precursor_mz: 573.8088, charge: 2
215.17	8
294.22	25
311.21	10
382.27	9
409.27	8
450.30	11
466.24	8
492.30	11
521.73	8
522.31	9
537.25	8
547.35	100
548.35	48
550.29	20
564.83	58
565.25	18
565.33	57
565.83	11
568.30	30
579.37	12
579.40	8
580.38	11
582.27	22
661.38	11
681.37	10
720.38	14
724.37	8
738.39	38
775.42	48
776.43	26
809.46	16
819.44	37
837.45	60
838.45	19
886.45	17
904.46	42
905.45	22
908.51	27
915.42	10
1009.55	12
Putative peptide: HTTIDIGVKY - 99%
Chemical formula: C52H83N13O16
Calculated monoisotopic mass: 1145.6081 Da
Intensity explained: 40%
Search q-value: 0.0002
Source protein: Calponin-3 (CNN3, Q15417)
Neutral mass: 1145.603 Da
Peak assignments:
215.17	8 (?)
294.22	25 (?)
311.21	10 (?)
382.27	9 (?)
409.27	8 (y3)
450.30	11 (?)
466.24	8 (y4)
492.30	11 (?)
521.73	8 (?)
522.31	9 (?)
537.25	8 (?)
547.35	100 (?)
548.35	48 (?)
550.29	20 (b5-H2O)
564.83	58 (p-H2O++)
565.25	18 (?)
565.33	57 (?)
565.83	11 (?)
568.30	30 (b5)
579.37	12 (y5)
579.40	8 (?)
580.38	11 (?)
582.27	22 (?)
661.38	11 (?)
681.37	10 (b6)
720.38	14 (b7-H2O)
724.37	8 (?)
738.39	38 (b7)
775.42	48 (?)
776.43	26 (?)
809.46	16 (a8)
819.44	37 (b8-H2O)
837.45	60 (b8)
838.45	19 (b8 M+1)
886.45	17 (?)
904.46	42 (?)
905.45	22 (?)
908.51	27 (y8)
915.42	10 (?)
1009.55	12 (y9)

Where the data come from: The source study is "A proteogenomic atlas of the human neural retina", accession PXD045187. Source organism: Homo sapiens. Proteogenomic atlas of the healthy human neural retina, combining long-read RNA sequencing, whole-genome sequencing and shotgun proteomics to find novel transcript and protein isoforms. Neural retina from three donors without visual impairment was digested with several proteases to maximise coverage and searched against a custom database of predicted novel open reading frames. The enzyme used for digestion was chymotrypsin. Spectra from timsTOF Pro 2. Fragments were measured at unit resolution, so match them within 0.5 m/z.